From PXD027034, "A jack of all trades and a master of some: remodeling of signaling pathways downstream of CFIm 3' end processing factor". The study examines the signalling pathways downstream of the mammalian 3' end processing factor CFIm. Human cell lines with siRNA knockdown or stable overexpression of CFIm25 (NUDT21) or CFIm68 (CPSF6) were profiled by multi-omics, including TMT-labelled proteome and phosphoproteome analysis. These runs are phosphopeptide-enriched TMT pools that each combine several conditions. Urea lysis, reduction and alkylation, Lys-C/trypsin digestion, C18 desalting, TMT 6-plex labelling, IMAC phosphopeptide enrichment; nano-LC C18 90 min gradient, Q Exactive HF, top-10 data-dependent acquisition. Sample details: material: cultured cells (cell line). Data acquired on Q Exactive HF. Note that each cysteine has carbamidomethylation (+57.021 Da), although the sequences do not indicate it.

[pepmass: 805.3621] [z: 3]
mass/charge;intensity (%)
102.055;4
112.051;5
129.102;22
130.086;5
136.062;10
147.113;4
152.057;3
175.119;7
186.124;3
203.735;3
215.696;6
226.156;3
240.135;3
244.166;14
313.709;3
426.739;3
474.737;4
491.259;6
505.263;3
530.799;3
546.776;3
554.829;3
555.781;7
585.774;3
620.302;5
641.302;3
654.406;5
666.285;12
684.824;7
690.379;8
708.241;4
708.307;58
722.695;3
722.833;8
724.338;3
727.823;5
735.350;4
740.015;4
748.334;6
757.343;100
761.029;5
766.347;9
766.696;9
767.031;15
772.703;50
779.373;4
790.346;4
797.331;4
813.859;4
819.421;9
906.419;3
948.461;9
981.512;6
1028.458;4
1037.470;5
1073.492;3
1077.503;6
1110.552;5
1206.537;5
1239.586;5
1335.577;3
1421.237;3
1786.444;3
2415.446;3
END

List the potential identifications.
{"RKAQAVS[+79.9663]EEEEEEEGKSSSPK": 0.99}

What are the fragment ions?
102.055 [immonium E]; 129.102 [y1-H2O+]; 130.086 [y1-NH3+]; 147.113 [y1+]; 226.156 [y2-H2O+]; 244.166 [y2+]; 426.739 [b8-H3PO4++]; 474.737 [y9++]; 491.259 [b9-H3PO4++]; 505.263 [y5+]; 555.781 [b10-H3PO4++]; 620.302 [b11-H3PO4++]; 654.406 [b6+]; 684.824 [b12-H3PO4++]; 690.379 [y7+]; 772.703 [precursor-H3PO4+++]; 797.331 [y14++]; 813.859 [b14-H3PO4++]; 819.421 [y8+]; 906.419 [b16-H3PO4++]; 948.461 [y9+]; 981.512 [b9-H3PO4+]; 1077.503 [y10+]; 1110.552 [b10-H3PO4+]; 1206.537 [y11+]; 1239.586 [b11-H3PO4+]; 1335.577 [y12+]